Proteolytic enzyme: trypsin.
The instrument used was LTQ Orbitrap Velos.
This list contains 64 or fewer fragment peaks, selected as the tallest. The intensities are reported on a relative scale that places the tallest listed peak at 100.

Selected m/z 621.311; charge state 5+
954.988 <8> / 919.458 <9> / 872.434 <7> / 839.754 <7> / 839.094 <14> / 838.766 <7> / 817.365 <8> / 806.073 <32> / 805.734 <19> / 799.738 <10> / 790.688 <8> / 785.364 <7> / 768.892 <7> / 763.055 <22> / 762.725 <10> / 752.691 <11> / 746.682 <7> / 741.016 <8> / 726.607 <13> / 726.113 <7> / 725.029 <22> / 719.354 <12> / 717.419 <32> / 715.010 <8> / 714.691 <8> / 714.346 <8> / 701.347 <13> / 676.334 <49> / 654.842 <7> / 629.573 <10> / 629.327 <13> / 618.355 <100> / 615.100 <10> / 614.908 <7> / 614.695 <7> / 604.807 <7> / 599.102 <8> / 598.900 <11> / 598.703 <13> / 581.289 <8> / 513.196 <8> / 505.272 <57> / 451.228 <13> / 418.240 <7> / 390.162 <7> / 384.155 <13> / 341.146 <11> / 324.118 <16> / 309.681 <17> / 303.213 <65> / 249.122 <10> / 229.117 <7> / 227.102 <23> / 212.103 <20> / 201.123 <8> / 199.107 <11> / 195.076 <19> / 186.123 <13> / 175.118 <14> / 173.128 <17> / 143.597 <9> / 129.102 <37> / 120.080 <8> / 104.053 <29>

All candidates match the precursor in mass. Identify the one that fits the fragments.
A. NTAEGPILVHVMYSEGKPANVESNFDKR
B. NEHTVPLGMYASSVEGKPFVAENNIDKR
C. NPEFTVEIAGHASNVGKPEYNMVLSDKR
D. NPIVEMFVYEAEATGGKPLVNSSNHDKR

C = NPEFTVEIAGHASNVGKPEYNMVLSDKR. b and y ions that find a matching peak: 3 for A, 3 for B, 20 for C and 5 for D.

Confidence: high, 99%
Peak annotations:
175.118	y1+
303.213	y2+
418.240	y3+
505.272	y4+
618.355	y5+
309.681	y5++
717.419	y6+
676.334	y11++
451.228	y11+++
768.892	y13++
701.347	y19+++
725.029	y20+++
762.725	y21+++
805.734	y22+++
838.766	y23+++
872.434	y24+++
212.103	b2+
341.146	b3+
817.365	b7+
714.346	b20+++
143.597	y2-NH3++
195.076	b2-NH3+
324.118	b3-NH3+
173.128	internal TV-CO
186.123	internal GK
199.107	internal PE-CO
201.123	internal TV
227.102	internal PE
229.117	internal VE
249.122	internal FT
390.162	internal PEY
104.053	Imm-M
120.080	Imm-F
763.055	y21+++ 13C
806.073	y22+++ 13C
839.094	y23+++ 13C